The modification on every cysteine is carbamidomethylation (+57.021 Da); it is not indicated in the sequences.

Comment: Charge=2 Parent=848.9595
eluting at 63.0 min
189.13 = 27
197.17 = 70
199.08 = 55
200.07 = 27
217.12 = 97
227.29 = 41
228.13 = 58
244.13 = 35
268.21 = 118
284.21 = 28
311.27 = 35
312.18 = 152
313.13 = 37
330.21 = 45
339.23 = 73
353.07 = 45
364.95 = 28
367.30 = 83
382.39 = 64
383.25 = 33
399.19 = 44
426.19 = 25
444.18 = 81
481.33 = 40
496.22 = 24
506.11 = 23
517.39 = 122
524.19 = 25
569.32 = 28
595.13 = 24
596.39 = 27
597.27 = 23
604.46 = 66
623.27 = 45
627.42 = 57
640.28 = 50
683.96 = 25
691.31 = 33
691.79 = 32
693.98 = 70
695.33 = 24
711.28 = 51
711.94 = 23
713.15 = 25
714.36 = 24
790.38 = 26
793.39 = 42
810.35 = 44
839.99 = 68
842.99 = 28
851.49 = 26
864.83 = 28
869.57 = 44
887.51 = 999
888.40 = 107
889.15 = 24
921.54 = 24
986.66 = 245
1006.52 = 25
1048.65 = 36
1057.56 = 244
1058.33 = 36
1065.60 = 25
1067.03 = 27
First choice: DTLNPVAVPVSSPTATK
Est. probability: 99%
Modifications: none
Chemical formula: C74H125N19O26
Precursor error: +0.1 ppm
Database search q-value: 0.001
Organism: Mus musculus
Measured neutral mass: 1695.904 Da
Stretches of unproven order: D1-T2, P5-V6, P13-K17
Fragment assignments: a2 at 189.13; b2-18 at 199.08; b2 at 217.12; b3-18 at 312.18; b3 at 330.21; b4-18 at 426.19; b4 at 444.18; y5 at 517.39; b5-17 at 524.19; y6 at 604.46; b6-17 at 623.27; b6 at 640.28; y7 at 691.31; b7 at 711.28; y8 at 790.38; b8-17 at 793.39; b8 at 810.35; y9-18 at 869.57; y9 at 887.51; y9 M+1 at 888.40; y10 at 986.66; b10 at 1006.52; y11 at 1057.56

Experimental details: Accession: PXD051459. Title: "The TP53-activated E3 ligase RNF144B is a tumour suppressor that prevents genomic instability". The specimen is from Mus musculus. Recorded for this sample: material: oncogene-expressing (E1A, HRas G12V) mouse embryonic fibroblasts; genotype: Rnf144b knockdown (shRNA); medium: DMEM with 10% FBS. The digesting enzyme was trypsin. Fragmentation by HCD; spectra measured on Orbitrap Eclipse. Fragments were measured at unit resolution, so match them within 0.5 m/z.